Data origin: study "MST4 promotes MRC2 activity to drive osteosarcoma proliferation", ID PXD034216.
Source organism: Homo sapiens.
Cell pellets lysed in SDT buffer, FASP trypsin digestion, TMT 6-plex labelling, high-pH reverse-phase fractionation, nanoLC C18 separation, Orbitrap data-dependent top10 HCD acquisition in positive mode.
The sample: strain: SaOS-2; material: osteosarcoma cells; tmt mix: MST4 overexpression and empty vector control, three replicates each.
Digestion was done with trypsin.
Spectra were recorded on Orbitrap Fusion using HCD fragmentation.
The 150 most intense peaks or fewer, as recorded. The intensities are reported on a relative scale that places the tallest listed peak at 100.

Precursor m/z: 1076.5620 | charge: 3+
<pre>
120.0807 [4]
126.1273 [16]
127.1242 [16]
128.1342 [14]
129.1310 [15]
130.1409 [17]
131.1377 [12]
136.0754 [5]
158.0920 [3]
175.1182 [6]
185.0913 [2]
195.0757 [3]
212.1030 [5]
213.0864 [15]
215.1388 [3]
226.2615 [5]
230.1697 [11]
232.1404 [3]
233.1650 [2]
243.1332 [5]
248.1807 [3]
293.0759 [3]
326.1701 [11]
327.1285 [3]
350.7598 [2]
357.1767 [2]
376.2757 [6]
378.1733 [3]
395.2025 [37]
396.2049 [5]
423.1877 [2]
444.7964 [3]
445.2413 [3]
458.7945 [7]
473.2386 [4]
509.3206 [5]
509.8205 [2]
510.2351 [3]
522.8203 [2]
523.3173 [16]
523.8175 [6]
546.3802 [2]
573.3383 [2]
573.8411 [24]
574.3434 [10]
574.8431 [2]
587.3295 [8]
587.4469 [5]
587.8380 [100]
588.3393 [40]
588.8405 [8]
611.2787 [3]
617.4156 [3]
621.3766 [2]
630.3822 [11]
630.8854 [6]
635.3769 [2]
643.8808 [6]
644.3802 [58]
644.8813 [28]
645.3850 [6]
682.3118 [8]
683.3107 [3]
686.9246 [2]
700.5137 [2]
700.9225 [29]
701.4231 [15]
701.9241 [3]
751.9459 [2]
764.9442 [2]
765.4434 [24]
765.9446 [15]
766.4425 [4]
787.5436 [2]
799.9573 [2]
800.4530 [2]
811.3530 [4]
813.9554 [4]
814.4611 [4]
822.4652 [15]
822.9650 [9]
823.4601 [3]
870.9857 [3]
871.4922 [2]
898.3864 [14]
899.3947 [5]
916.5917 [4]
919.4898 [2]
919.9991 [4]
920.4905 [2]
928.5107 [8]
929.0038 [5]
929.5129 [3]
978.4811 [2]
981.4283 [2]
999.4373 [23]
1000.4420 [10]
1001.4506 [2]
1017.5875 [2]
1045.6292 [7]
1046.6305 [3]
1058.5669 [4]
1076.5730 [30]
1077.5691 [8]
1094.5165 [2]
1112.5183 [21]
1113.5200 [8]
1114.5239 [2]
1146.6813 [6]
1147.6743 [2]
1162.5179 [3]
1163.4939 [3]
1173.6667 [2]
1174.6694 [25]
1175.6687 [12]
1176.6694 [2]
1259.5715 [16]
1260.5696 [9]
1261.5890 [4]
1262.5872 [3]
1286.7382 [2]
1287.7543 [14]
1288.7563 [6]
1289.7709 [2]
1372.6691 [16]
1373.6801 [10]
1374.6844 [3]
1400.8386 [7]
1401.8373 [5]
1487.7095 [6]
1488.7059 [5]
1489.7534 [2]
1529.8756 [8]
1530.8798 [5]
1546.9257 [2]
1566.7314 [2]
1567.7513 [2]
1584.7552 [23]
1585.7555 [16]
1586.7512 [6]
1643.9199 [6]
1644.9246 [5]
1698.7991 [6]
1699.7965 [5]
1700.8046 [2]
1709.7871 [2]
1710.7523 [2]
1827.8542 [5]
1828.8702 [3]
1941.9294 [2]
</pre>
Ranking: {"[TMT6plex]-K[TMT6plex]LSEEEILENPDLFLTSEATDYGR": 0.99}
Mods: a TMT 6/10/11-plex tag on the N-terminus and a TMT 6/10/11-plex tag on K1
Chemical formula: C137[13C]8H229N31[15N]2O49
Theoretical neutral mass: 3226.6651 Da
Intensity explained: 83%
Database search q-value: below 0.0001
From protein: Reticulocalbin-2 (RCN2, Q14257)
Assignments: 175.1182: y1; 232.1404: y2; 395.2025: y3; 510.2351: y4; 611.2787: y5; 682.3118: y6; 811.3530: y7; 898.3864: y8; 999.4373: y9; 1112.5183: y10; 1259.5715: y11; 1372.6691: y12; 1487.7095: y13; 1584.7552: y14; 1698.7991: y15; 1827.8542: y16; 700.5137: b2; 350.7598: b2^2; 787.5436: b3; 916.5917: b4; 458.7945: b4^2; 1045.6292: b5; 523.3173: b5^2; 1174.6694: b6; 587.8380: b6^2; 1287.7543: b7; 644.3802: b7^2; 1400.8386: b8; 700.9225: b8^2; 1529.8756: b9; 765.4434: b9^2; 1643.9199: b10; 822.4652: b10^2; 870.9857: b11^2; 928.5107: b12^2; 1058.5669: b14^2; 158.0920: y1-NH3; 378.1733: y3-NH3; 981.4283: y9-H2O; 1094.5165: y10-H2O; 1566.7314: y14-H2O; 635.3769: b7-H2O^2; 813.9554: b10-NH3^2; 919.4898: b12-H2O^2; 919.9991: b12-NH3^2; 1489.7534: b22-H2O^2; 1146.6813: a6; 185.0913: internal-PD-CO; 212.1030: internal-NP; 213.0864: internal-PD; 215.1388: internal-LT; 243.1332: internal-EI; 326.1701: internal-PDL; 327.1285: internal-NPD; 357.1767: internal-LEN; 473.2386: internal-PDLF; 120.0807: imm. F; 136.0754: imm. Y; 230.1697: tag ion; 126.1273: reporter; 127.1242: reporter; 128.1342: reporter; 129.1310: reporter; 130.1409: reporter; 131.1377: reporter; 396.2049: y3 13C; 523.8175: b5^2 13C; 588.3393: b6^2 13C; 588.8405: b6^2 13C2; 644.8813: b7^2 13C; 645.3850: b7^2 13C2; 683.3107: y6 13C; 701.4231: b8^2 13C; 701.9241: b8^2 13C2; 765.9446: b9^2 13C; 766.4425: b9^2 13C2; 814.4611: b10-NH3^2 13C; 822.9650: b10^2 13C; 823.4601: b10^2 13C2; 871.4922: b11^2 13C; 899.3947: y8 13C; 1000.4420: y9 13C; 1001.4506: y9 13C2; 1046.6305: b5 13C; 1113.5200: y10 13C; 1114.5239: y10 13C2; 1175.6687: b6 13C; 1176.6694: b6 13C2; 1260.5696: y11 13C; 1288.7563: b7 13C; 1289.7709: b7 13C2; 1373.6801: y12 13C; 1374.6844: y12 13C2; 1401.8373: b8 13C; 1488.7059: y13 13C; 1530.8798: b9 13C; 1585.7555: y14 13C; 1586.7512: y14 13C2; 1644.9246: b10 13C; 1699.7965: y15 13C; 1700.8046: y15 13C2; 1828.8702: y16 13C